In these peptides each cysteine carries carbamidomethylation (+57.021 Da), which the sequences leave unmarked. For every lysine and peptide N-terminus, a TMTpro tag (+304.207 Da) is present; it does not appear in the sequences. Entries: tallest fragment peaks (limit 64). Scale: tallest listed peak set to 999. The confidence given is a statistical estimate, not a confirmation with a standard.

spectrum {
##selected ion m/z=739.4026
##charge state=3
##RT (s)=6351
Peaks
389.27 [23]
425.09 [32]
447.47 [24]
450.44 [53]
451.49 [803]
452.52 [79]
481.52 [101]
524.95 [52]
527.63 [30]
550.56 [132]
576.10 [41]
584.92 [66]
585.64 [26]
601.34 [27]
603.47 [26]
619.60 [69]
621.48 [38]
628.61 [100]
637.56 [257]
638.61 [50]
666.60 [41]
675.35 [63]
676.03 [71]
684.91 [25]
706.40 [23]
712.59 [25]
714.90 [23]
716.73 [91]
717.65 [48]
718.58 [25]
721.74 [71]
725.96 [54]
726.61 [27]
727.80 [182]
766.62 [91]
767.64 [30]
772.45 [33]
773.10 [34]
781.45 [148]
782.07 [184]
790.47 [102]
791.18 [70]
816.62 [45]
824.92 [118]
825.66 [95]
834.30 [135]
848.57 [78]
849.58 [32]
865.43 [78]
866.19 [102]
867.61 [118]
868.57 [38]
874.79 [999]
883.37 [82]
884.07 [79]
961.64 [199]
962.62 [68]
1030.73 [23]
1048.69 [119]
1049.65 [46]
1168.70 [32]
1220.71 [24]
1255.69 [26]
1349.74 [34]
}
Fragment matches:
451.49 y1
550.56 y2
637.56 y3
766.62 y4
867.61 y5
1168.70 y8
584.92 y8(2+)
1255.69 y9
628.61 y9(2+)
684.91 y10(2+)
447.47 b2
621.48 b4
848.57 b6
961.64 b7
481.52 b7(2+)
1048.69 b8
524.95 b8(2+)
1220.71 b10
1349.74 b11
725.96 b12(2+)
790.47 b13(2+)
834.30 b14(2+)
883.37 b15(2+)
603.47 b4-H2O
1030.73 b8-H2O
781.45 b13-H2O(2+)
824.92 b14-H2O(2+)
874.79 b15-H2O(2+)
452.52 y1 iso1
638.61 y3 iso1
767.64 y4 iso1
868.57 y5 iso1
962.62 b7 iso1
1049.65 b8 iso1
Ranked matches:
#1 AASSLNLSN[+0.9840]GETESVK	probable
Modifications: deamidation on N9 | Elemental formula: C81[13C]14H160N20[15N]4O35 | Theoretical neutral mass: 2215.1829 Da | Mass error: +1.4 ppm | Matched intensity: 71% | Bond coverage: 11 of 15 | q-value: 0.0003 | From protein: Mitogen-activated protein kinase kinase kinase kinase 4 (MAP4K4, O95819) | Position in protein: 798-813 | Neutral mass: 2215.186 Da

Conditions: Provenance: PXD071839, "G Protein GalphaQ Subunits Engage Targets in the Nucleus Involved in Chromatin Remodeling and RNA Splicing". The biological material was derived from Homo sapiens. Experimental condition: strain: HEK293A; material: cells; extract: streptavidin pulldown of biotinylated proteins; multiplexed conditions: Galphaq(Q209L)-TurboID, Galphaq(wild type)-TurboID, TurboID-CaaX control. Protease for the digest: trypsin. Acquisition: CID on Orbitrap Fusion. MS2 resolution: low (0.5 m/z tolerance).